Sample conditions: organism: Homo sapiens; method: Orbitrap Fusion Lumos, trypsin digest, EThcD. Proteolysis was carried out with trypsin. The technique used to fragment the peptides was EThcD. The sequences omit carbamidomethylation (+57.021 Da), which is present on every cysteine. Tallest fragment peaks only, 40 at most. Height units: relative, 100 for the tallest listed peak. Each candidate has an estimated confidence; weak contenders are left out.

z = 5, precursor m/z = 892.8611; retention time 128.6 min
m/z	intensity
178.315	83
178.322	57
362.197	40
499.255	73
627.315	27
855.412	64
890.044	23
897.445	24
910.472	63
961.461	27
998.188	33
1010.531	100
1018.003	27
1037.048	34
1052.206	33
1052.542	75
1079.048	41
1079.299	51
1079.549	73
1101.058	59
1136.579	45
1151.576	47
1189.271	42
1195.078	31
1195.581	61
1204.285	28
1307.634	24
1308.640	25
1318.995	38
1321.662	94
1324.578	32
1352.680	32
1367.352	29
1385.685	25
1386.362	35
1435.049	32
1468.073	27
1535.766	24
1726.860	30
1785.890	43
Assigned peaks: [(1307.634, "z12"), (961.461, "z17^2"), (1018.003, "z18^2 +L"), (1195.078, "z22^2"), (1321.662, "z24^2 +RP"), (1385.685, "z25^2 +K"), (1367.352, "z37^3"), (1386.362, "z38^3 +G"), (362.197, "c3 +MRG"), (499.255, "c4 +H"), (627.315, "c5 +Q"), (897.445, "c8 +AAQ"), (1010.531, "c9 +L"), (1052.206, "c28^3"), (1204.285, "c33^3"), (1435.049, "c39^3"), (1308.640, "z12+H"), (1052.542, "c28^3+i"), (1195.581, "z22^2+i")]
Best hit: MRGHQAAQLDPLGLWKRPAPADLSINHYGLTNADLDTTFR [fairly confident]
PTMs: none
Elemental formula: C197H307N59O58S
Monoisotopic mass: 4459.2608 Da
Mass error: +1.9 ppm
Explained intensity: 46%
Backbone bonds with an ion: 14 of 39
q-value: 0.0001
Observed mass: 4459.269 Da
Order not shown by the fragments: M1-R2, A6-Q8, D10-W15, R17-P18, A19-D22, S24-Y28, G29-A33, D34-F39